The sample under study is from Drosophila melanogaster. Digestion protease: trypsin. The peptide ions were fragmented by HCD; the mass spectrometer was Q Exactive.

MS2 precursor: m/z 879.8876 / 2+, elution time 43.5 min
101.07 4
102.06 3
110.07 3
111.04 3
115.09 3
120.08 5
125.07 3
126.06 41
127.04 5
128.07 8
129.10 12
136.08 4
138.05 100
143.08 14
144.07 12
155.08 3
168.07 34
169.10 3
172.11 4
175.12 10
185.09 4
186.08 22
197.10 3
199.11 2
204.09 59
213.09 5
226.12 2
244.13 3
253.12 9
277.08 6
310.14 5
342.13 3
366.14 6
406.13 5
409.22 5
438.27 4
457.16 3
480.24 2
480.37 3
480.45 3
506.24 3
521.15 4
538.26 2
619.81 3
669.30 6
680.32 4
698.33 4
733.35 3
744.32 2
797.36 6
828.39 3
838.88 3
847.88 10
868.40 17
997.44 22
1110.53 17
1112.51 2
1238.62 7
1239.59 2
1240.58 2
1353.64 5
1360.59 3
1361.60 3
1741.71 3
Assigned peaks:
- 175.12: y(1)
- 409.22: y(3)
- 538.26: y(4)
- 669.30: y(5)
- 797.36: y(6)
- 868.40: y(7)
- 997.44: y(8)
- 1110.53: y(9)
- 1238.62: y(10)
- 619.81: y(10) 2+
- 1353.64: y(11)
- 277.08: b(2)
- 406.13: b(3)
- 521.15: b(4)
- 213.09: b(2)-CH4SO
- 342.13: b(3)-CH4SO
- 457.16: b(4)-CH4SO
- 744.32: b(6)-H2O
- 847.88: prec-CH4SO 2+
- 101.07: immonium Q
- 102.06: immonium E
- 136.08: immonium Y
First choice: M[+15.9949]EEDKLEAQMEYAR [very strong]
Chemical formula: C72H115N19O28S2
Monoisotopic mass: 1757.7600 Da
Backbone bonds with an ion: 11 of 13
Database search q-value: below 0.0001
Order not shown by the fragments: M1-E2, Y12-A13